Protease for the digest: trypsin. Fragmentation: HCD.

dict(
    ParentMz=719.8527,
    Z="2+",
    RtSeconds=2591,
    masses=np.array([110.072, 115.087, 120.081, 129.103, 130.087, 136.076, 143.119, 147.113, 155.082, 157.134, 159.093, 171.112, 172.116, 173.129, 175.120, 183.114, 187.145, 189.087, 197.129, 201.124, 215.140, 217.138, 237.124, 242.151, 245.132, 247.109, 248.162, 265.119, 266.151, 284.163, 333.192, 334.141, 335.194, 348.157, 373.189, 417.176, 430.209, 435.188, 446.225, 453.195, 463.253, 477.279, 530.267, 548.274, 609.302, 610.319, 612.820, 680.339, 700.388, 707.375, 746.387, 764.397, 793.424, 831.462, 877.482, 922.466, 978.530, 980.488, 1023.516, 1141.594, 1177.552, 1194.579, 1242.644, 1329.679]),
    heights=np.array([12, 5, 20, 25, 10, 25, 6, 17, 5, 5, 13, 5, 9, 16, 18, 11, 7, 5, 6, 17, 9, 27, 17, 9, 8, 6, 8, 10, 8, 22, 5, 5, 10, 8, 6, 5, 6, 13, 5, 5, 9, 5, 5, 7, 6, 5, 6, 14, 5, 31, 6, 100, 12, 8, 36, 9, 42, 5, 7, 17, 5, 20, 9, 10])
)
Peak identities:
y1	175.120
y3	333.192
y5	609.302
y6	680.339
y7	793.424
y8	922.466
y9	1023.516
y11	1194.579
b2	245.132
y11-NH3	1177.552
a2	217.138
F immonium	120.081
Match: MLGNTEIAFESAR [99%]
Modified residues: none; Precursor mass error: -0.9 ppm; Share of listed intensity explained: 19%; Measured neutral mass: 1437.691 Da; Stretches of unproven order: M1-L2, G3-N4, F9-E10, S11-A12